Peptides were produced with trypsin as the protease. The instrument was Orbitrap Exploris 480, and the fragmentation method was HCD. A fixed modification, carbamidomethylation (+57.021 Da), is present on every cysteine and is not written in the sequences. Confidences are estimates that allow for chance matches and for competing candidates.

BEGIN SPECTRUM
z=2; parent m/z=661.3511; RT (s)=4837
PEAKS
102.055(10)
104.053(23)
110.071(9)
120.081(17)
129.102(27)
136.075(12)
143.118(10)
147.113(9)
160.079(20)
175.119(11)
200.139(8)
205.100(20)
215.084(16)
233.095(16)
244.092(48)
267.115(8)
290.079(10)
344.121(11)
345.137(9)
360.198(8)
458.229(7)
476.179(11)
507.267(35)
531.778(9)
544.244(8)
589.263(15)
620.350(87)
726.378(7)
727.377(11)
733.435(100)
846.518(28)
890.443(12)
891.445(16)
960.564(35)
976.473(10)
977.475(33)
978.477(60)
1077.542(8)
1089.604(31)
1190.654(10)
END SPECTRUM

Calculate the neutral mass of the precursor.
1320.688 Da, from (m/z − 1.00728) × 2.

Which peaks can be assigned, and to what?
y1 +R	175.119
y3 +NA	360.198
y4 +F	507.267
y5 +I	620.350
y6 +I	733.435
y7 +L	846.518
y8 +N	960.564
y9 +E	1089.604
y10 +T	1190.654
b2 +MT	233.095
b4 +EN	476.179
b5 +L	589.263
b2-H2O	215.084
a2	205.100
internal EN	244.092
internal TEN	345.137
E immonium	102.055
M immonium	104.053
F immonium	120.081

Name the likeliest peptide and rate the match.
MTENLIIFNAR (0.99)

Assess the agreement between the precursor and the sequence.
The theoretical value, m/z 661.3503, yields a relative error of +1.2 ppm.

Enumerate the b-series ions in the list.
b2, b4 and b5.

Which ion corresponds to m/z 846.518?
That's y7 at m/z 846.518, in other words the last 7 residues (LIIFNAR), charge 1+.

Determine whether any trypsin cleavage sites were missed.
None present.